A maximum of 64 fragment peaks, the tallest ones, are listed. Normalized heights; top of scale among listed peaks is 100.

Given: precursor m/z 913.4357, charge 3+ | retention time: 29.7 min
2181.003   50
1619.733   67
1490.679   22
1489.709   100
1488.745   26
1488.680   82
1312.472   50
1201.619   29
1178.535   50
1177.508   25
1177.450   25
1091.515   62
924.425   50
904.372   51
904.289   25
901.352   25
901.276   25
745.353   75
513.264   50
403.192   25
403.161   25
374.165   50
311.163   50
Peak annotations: [(374.165, "int. ASSQ"), (924.425, "y15^2+"), (1177.508, "y9"), (1488.680, "y12"), (1619.733, "y13"), (2181.003, "y18")]
Sequences that fit:
* IASSQAGYLEVMPLTLC[+57.0215]SHDENFR, probability 60%

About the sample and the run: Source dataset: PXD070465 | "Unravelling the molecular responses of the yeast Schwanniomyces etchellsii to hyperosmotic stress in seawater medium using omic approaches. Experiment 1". The sample: organism: Schwanniomyces etchellsii; strain: CECT 11406; material: yeast cells. Protein cleavage by trypsin. The mass spectrometer was TripleTOF 6600+.